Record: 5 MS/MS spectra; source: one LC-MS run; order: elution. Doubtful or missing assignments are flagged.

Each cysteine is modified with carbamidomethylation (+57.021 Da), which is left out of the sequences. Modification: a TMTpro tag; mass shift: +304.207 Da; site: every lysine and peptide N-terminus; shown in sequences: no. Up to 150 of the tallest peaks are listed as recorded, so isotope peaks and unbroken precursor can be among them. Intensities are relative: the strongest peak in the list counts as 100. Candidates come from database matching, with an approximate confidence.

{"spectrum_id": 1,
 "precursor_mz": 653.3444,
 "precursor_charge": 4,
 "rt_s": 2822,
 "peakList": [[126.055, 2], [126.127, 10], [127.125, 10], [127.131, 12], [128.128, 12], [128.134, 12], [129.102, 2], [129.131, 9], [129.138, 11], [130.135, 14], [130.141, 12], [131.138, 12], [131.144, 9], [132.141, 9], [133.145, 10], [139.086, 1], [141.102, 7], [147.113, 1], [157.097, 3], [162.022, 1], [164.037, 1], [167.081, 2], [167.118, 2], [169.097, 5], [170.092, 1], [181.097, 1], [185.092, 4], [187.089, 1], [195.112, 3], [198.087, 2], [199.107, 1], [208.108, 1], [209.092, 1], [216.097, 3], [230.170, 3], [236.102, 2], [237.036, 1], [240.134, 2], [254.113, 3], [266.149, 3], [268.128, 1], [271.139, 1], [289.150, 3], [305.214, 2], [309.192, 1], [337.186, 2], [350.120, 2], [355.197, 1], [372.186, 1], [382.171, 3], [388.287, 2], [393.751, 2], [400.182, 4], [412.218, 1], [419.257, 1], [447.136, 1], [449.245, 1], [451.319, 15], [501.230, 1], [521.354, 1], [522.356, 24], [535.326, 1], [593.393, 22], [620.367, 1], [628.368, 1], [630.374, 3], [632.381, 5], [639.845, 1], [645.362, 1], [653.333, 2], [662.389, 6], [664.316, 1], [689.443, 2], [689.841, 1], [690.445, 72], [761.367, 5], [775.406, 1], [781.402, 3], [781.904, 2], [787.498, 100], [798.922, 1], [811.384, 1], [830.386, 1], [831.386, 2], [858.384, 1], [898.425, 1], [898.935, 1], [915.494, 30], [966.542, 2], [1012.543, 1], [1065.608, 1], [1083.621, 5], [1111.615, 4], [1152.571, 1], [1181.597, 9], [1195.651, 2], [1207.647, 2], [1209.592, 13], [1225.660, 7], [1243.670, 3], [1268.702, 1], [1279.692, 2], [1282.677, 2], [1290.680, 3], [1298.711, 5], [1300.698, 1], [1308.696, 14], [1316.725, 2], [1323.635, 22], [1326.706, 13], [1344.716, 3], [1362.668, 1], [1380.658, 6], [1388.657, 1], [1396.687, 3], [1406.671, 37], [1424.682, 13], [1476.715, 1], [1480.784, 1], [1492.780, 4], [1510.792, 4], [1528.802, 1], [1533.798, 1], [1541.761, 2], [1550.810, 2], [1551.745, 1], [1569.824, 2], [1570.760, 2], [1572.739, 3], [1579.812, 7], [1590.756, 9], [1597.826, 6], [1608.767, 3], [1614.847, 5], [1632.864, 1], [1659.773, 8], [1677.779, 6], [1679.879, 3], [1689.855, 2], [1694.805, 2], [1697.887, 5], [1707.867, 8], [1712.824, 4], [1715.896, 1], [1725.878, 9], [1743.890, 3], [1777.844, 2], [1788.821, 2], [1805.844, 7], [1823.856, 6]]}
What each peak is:
mz,ion
451.319,y1
522.356,y2
593.393,y3
690.445,y4
787.498,y5
419.257,b1
662.389,b3
1209.592,b8
1323.635,b9
1424.682,b10
761.367,b11++
1608.767,b12
1823.856,b14
645.362,b3-NH3
915.494,b6-H3PO4
1012.543,b7-H3PO4
1111.615,b8-H3PO4
1225.660,b9-H3PO4
1326.706,b10-H3PO4
1406.671,b10-H2O
1510.792,b12-H3PO4
1590.756,b12-H2O
1597.826,b13-H3PO4
1677.779,b13-H2O
1725.878,b14-H3PO4
1805.844,b14-H2O
1181.597,a8
1396.687,a10
141.102,int(PA-CO)
157.097,int(PS-CO)
167.081,int(PS-H2O)
167.118,int(PP-CO)
169.097,int(PA)
181.097,int(TP-H2O)
185.092,int(PS)
195.112,int(PP)
198.087,int(NT-H2O)
199.107,int(TP)
216.097,int(NT)
240.134,int(PAA)
266.149,int(PPA)
337.186,int(PPAA)
400.182,int(NTPS)
412.218,int(PVNT)
305.214,whole tag
126.127,reporter
127.125,reporter
127.131,reporter
128.128,reporter
128.134,reporter
129.131,reporter
129.138,reporter
130.135,reporter
130.141,reporter
131.138,reporter
131.144,reporter
132.141,reporter
133.145,reporter
Possible peptides:
* NSRPSS[Phospho]PVNTPSSQPPAAK, 80%
* NSRPS[Phospho]SPVNTPSSQPPAAK, 15%
Measured neutral mass: 2609.348 Da

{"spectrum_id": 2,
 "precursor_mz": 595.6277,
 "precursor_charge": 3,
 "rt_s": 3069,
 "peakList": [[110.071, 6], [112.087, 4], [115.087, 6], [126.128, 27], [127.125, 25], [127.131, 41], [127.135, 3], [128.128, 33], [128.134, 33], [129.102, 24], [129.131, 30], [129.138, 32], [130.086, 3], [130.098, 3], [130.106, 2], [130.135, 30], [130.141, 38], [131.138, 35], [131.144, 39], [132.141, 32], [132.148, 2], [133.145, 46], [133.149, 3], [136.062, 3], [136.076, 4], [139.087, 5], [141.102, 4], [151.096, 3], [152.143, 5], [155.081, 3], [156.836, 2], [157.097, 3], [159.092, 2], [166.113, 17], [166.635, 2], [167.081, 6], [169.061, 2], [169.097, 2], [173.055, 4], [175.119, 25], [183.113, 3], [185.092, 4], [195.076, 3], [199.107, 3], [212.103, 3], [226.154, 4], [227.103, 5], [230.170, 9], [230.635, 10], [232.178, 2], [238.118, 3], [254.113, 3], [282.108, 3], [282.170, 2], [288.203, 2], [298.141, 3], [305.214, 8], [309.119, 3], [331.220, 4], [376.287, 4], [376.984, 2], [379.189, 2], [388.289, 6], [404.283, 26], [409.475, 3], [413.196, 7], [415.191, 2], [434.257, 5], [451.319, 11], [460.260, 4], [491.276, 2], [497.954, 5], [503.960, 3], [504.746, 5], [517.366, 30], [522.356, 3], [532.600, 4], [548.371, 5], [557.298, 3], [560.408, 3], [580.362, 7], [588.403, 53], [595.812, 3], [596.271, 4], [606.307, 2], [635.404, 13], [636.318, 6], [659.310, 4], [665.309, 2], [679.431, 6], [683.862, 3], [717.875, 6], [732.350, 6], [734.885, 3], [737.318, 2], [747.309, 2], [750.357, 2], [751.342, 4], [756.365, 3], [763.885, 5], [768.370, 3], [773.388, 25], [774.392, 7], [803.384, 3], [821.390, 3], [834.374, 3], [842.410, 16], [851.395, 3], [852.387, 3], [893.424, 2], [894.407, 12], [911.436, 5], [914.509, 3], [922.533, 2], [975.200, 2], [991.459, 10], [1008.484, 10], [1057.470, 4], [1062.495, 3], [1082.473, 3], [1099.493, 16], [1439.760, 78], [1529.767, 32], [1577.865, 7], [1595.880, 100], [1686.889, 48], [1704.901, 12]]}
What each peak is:
mz,ion
175.119,y1
331.220,y2
166.113,y2++
460.260,y3
230.635,y3++
773.388,y6
404.283,b1
517.366,b2
588.403,b3
659.310,y5-NH3
756.365,y6-NH3
842.410,y7-H3PO4
1099.493,y9-H3PO4
914.509,b6-H3PO4
376.287,a1
560.408,a3
415.191,int(EER)
112.087,imm R-NH3
305.214,whole tag
126.128,reporter
127.125,reporter
127.131,reporter
127.135,reporter
128.128,reporter
128.134,reporter
129.131,reporter
129.138,reporter
130.135,reporter
130.141,reporter
131.138,reporter
131.144,reporter
132.141,reporter
132.148,reporter
133.145,reporter
133.149,reporter
774.392,y6 iso1
Possible peptides:
* VLAPCS[Phospho]PSEERR, 99%
Chemical formula: C65[13C]7H123N20[15N]2O26PS; Measured neutral mass: 1783.861 Da

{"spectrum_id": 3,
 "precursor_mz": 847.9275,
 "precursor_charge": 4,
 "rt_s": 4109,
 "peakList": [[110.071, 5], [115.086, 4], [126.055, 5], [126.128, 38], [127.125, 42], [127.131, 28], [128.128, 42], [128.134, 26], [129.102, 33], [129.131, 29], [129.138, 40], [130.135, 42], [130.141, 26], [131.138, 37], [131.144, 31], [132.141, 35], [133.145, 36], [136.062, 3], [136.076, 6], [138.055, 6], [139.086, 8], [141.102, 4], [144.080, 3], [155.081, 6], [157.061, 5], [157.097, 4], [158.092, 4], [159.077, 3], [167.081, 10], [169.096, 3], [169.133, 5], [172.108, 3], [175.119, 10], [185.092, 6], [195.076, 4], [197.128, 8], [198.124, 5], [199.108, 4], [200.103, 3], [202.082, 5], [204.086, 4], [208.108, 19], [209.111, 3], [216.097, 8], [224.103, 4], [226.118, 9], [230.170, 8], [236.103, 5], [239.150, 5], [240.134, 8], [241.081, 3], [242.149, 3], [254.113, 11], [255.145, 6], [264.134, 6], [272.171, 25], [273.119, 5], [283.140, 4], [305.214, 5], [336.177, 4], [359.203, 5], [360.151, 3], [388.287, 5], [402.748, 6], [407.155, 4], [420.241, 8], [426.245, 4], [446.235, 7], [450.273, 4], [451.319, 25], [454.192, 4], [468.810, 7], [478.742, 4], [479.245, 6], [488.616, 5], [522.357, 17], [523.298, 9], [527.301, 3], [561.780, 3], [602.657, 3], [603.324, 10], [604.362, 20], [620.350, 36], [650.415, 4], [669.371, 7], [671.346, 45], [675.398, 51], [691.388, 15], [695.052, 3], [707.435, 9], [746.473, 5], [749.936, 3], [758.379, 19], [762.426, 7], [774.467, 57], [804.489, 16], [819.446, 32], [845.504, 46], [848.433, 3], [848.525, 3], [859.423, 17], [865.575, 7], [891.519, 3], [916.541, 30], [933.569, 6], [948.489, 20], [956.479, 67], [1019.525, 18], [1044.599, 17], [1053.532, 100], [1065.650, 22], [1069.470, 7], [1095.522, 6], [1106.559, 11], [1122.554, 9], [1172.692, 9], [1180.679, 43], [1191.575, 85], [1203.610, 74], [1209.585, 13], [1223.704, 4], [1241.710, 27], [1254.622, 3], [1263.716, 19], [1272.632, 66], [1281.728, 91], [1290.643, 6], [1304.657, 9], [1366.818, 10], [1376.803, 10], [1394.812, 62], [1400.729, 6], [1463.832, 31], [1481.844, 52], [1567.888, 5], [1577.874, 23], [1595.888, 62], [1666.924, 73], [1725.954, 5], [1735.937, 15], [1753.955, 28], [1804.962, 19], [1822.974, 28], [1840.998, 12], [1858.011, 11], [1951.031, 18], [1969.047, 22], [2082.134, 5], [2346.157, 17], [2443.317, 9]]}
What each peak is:
mz,ion
175.119,y1
272.171,y2
359.203,y3
446.235,y4
671.346,y6
336.177,y6++
758.379,y7
859.423,y8
956.479,y9
478.742,y9++
1053.532,y10
865.575,b2
468.810,b3++
1065.650,b4
1180.679,b5
1281.728,b6
1394.812,b7
1481.844,b8
1595.888,b9
1666.924,b10
1753.955,b11
1840.998,b12
1969.047,b13
2082.134,b14
158.092,y1-NH3
255.145,y2-NH3
1122.554,y11-H3PO4
561.780,y11-H3PO4++
1209.585,y12-H3PO4
1263.716,b6-H2O
1376.803,b7-H2O
1463.832,b8-H2O
1577.874,b9-H2O
1735.937,b11-H2O
1822.974,b12-H2O
1951.031,b13-H2O
1366.818,a7
1567.888,a9
1725.954,a11
157.097,int(SP-CO)
159.077,int(AS)
167.081,int(SP-H2O)
172.108,int(QA-CO)
185.092,int(SP)
198.124,int(PQ-CO)
199.108,int(PT)
200.103,int(QA)
202.082,int(SN)
216.097,int(SQ)
226.118,int(PQ)
242.149,int(QL)
273.119,int(SNA)
360.151,int(SNAS)
305.214,whole tag
126.128,reporter
127.125,reporter
127.131,reporter
128.128,reporter
128.134,reporter
129.131,reporter
129.138,reporter
130.135,reporter
130.141,reporter
131.138,reporter
131.144,reporter
132.141,reporter
133.145,reporter
Possible peptides:
* KQAEDTISNASSQLSS[Phospho]PPTSPQSSPR, 90%
* KQAEDTISNASSQLS[Phospho]SPPTSPQSSPR, 5%
Chemical formula: C126[13C]14H233N36[15N]4O54P; Measured neutral mass: 3387.681 Da

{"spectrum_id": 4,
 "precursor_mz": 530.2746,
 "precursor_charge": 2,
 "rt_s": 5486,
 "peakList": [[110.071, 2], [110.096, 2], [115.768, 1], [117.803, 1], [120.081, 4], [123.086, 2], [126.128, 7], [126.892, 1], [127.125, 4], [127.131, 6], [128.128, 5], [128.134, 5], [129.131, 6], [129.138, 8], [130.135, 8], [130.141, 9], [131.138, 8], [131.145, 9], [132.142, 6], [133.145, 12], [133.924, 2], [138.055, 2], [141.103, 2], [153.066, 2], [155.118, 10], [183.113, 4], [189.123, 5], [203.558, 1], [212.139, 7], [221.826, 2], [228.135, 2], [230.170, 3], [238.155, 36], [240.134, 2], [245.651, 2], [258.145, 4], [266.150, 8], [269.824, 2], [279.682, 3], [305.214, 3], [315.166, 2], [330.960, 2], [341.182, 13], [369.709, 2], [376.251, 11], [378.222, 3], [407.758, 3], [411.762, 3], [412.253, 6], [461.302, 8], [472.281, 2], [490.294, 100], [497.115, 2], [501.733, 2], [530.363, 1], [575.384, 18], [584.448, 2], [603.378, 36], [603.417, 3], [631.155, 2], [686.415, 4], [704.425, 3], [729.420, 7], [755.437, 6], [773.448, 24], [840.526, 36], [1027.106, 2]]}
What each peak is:
mz,ion
189.123,y2
376.251,b1
490.294,b2
603.378,b3
704.425,b4
258.145,y3-H3PO4
472.281,b2-H2O
686.415,b4-H2O
773.448,b5-H3PO4
575.384,a3
228.135,int(NI)
305.214,whole tag
126.128,reporter
127.125,reporter
127.131,reporter
128.128,reporter
128.134,reporter
129.131,reporter
129.138,reporter
130.135,reporter
130.141,reporter
131.138,reporter
131.145,reporter
132.142,reporter
133.145,reporter
Possible peptides:
* ANITS[Phospho]LG, 95%
Chemical formula: C36[13C]7H76N9[15N]2O17P; Measured neutral mass: 1058.535 Da

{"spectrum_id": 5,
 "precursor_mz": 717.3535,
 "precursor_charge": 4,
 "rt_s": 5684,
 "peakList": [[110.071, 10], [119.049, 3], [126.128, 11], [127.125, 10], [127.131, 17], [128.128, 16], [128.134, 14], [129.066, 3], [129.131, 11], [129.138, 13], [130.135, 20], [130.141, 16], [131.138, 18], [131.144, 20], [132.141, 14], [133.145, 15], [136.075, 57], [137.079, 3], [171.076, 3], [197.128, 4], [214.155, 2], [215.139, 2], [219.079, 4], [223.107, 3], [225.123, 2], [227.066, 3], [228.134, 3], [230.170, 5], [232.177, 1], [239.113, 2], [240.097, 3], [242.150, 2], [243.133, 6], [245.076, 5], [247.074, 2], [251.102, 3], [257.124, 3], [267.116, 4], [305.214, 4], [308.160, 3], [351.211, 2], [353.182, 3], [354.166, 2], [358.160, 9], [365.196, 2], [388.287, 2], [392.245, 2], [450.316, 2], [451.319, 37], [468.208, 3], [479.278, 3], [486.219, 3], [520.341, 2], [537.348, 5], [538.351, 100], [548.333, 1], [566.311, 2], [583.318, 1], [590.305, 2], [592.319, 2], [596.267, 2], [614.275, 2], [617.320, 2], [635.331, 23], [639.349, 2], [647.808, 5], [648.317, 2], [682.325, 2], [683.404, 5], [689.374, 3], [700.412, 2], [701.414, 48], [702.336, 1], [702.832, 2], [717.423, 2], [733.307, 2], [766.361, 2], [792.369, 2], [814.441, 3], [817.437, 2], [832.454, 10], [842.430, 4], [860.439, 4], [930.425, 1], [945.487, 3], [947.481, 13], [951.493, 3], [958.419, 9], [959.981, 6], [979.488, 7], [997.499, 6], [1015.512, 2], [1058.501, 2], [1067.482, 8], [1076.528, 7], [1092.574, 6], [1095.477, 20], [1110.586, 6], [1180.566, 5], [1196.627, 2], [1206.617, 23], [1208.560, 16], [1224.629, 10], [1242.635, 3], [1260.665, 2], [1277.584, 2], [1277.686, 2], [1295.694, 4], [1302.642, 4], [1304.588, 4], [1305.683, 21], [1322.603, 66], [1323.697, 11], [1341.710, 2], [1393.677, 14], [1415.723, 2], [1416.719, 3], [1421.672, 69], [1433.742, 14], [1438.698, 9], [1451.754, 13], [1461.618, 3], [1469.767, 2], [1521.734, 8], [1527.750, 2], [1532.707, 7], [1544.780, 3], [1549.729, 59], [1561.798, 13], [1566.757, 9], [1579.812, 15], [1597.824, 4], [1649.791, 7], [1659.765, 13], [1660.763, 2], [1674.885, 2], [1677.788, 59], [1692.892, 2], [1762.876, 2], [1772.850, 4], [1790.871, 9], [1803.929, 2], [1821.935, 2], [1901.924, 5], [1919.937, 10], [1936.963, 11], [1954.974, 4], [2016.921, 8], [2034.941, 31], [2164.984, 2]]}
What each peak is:
mz,ion
451.319,y1
538.351,y2
701.414,y3
351.211,y3++
832.454,y4
947.481,y5
1076.528,y6
1544.780,y10
392.245,b1
479.278,b2
566.311,b3
733.307,b4
958.419,b6
1095.477,b7
1208.560,b8
1322.603,b9
1421.672,b10
1549.729,b11
1677.788,b12
1790.871,b13
2034.941,b15
520.341,y2-H2O
683.404,y3-H2O
814.441,y4-H2O
635.331,b4-H3PO4
860.439,b6-H3PO4
997.499,b7-H3PO4
1110.586,b8-H3PO4
596.267,b8-NH3++
1224.629,b9-H3PO4
1304.588,b9-H2O
1323.697,b10-H3PO4
702.336,b10-H2O++
702.832,b10-NH3++
1451.754,b11-H3PO4
1532.707,b11-NH3
766.361,b11-H2O++
1579.812,b12-H3PO4
1659.765,b12-H2O
1692.892,b13-H3PO4
1772.850,b13-H2O
1821.935,b14-H3PO4
1936.963,b15-H3PO4
2016.921,b15-H2O
930.425,a6
1067.482,a7
1180.566,a8
1393.677,a10
1521.734,a11
1649.791,a12
1762.876,a13
214.155,int(QL-CO)
215.139,int(LE-CO)
219.079,int(DM-CO)
223.107,int(YS-CO)
225.123,int(LE-H2O)
227.066,int(ED-H2O)
228.134,int(LN)
242.150,int(QL)
243.133,int(LE)
245.076,int(ED)
247.074,int(DM)
251.102,int(YS)
257.124,int(QQ)
358.160,int(LED)
486.219,int(QLED)
590.305,int(PQHLN)
689.374,int(PQHLNV)
110.071,imm H
136.075,imm Y
305.214,whole tag
126.128,reporter
127.125,reporter
127.131,reporter
128.128,reporter
128.134,reporter
129.131,reporter
129.138,reporter
130.135,reporter
130.141,reporter
131.138,reporter
131.144,reporter
132.141,reporter
133.145,reporter
137.079,imm Y iso1
1660.763,b12-H2O iso1
Possible peptides:
* SSSS[Phospho]PQHLNVQQLEDMYSK, 98%
Chemical formula: C107[13C]14H195N28[15N]4O43PS; Measured neutral mass: 2865.385 Da

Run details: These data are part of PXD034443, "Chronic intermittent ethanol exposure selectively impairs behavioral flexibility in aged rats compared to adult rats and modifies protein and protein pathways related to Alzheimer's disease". Sample origin: Rattus norvegicus. Experimental condition: material: hippocampus; time: young adult (8 weeks old at start); extract: phosphopeptide enrichment; tmt mix: ethanol gavage and water gavage rats; fraction: 3. The protease here was trypsin. Mass spectrometer used: Q Exactive HF.